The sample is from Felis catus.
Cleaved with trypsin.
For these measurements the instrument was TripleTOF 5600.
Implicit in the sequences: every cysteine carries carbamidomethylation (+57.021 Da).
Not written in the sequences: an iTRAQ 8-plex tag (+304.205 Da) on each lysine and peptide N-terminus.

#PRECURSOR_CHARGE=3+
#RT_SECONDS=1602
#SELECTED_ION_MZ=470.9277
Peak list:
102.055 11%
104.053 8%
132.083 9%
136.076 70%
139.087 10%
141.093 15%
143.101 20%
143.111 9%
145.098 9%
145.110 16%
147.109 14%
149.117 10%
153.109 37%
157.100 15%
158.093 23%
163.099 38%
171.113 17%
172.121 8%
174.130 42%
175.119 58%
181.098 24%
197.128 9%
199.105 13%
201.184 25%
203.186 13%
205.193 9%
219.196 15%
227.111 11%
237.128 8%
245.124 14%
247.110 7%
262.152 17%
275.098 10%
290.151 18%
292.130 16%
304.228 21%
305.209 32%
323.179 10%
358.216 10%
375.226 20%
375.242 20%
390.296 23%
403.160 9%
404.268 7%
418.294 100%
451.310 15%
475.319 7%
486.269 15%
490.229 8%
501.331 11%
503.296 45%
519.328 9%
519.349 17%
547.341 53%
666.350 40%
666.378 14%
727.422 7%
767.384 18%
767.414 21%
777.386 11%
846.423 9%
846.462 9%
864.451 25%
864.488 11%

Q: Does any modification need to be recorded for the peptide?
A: Negative.

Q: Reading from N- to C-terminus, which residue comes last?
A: Arginine [R].

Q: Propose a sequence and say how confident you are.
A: LEPTYQLSR, 99%

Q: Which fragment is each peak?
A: 418.294 [b(1)], 136.076 [Imm-Y], 175.119 [y(1)], 547.341 [b(2)], 503.296 [y(4)], 666.350 [y(5)], 864.451 [y(7)], 158.093 [y(1)-17], 390.296 [a(1)], 767.414 [y(6)], 375.242 [y(3)], 262.152 [y(2)], 519.349 [a(2)], 292.130 [internal YQ], 486.269 [y(4)-17], 245.124 [y(2)-17], 102.055 [Imm-E], 846.462 [y(7)-18], 490.229 [internal PTYQ], 727.422 [b(4)-18]

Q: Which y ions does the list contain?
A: y1, y2, y3, y4, y5, y6 and y7.

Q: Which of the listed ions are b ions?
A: b1 and b2.

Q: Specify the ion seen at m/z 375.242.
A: The annotation at m/z 375.242 is y(3), which stands for the last 3 residues (LSR), charge 1+.

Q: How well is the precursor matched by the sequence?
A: Taking 470.9347 as the calculated m/z, the error equals -14.8 ppm.